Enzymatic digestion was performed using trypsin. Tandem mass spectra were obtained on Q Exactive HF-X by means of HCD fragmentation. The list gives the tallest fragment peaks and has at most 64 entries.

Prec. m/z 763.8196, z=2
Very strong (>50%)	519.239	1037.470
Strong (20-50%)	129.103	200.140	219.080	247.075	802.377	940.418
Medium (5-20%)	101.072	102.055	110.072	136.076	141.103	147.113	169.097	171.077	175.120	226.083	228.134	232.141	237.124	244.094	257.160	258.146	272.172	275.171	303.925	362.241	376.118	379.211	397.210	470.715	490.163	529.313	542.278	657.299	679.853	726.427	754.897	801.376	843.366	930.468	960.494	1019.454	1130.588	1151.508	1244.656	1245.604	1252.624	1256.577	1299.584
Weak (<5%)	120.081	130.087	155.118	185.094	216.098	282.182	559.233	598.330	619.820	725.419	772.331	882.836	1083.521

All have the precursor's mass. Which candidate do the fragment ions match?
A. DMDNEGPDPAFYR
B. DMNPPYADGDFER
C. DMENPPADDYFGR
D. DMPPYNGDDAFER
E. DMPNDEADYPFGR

Answer C: DMENPPADDYFGR.

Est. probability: 99%
Peak identities: y1 (175.12), y2 (232.14), y3 (379.21), y4 (542.28), y5 (657.30), y6 (772.33), y7 (843.37), y8 (940.42), y8²⁺ (470.72), y9 (1037.47), y9²⁺ (519.24), y10 (1151.51), b2 (247.08), b3 (376.12), b4 (490.16), y9-H2O (1019.45), a2 (219.08), int PA-CO (141.10), int PA (169.10), int EN-CO (216.10), int EN-H2O (226.08), int EN (244.09), imm E (102.06), imm F (120.08), imm Y (136.08)